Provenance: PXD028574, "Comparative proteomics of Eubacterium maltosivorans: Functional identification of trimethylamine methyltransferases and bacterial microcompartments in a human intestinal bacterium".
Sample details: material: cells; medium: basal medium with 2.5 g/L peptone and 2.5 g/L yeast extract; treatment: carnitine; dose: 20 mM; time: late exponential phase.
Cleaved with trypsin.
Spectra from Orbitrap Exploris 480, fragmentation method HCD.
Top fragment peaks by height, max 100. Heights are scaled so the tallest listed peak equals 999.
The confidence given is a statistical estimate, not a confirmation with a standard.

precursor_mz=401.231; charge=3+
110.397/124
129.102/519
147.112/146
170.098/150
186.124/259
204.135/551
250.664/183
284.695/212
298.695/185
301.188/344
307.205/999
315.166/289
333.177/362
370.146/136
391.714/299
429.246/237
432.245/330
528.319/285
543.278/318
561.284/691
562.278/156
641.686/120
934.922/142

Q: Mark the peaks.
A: 147.112 = y_1 +K; 204.135 = y_2 +G; 333.177 = y_3 +E; 432.245 = y_4 +V; 561.284 = y_5 +E; 186.124 = b_2 +GK; 429.246 = b_4 +KD; 528.319 = b_5 +V; 129.102 = y_1-H2O; 315.166 = y_3-H2O; 543.278 = y_5-H2O

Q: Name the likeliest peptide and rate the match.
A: GKKDVIEVEGK
Match confidence: 99%
Runners-up: none

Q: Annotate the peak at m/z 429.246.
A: m/z 429.246: b_4, the first 4 residues (GKKD), charge 1+.

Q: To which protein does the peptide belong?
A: Translation initiation factor IF-1 (infA, A0A4V1GM16), residues 2 to 12.

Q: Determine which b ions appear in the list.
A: b2, b4 and b5.

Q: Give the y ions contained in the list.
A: y1, y2, y3, y4 and y5.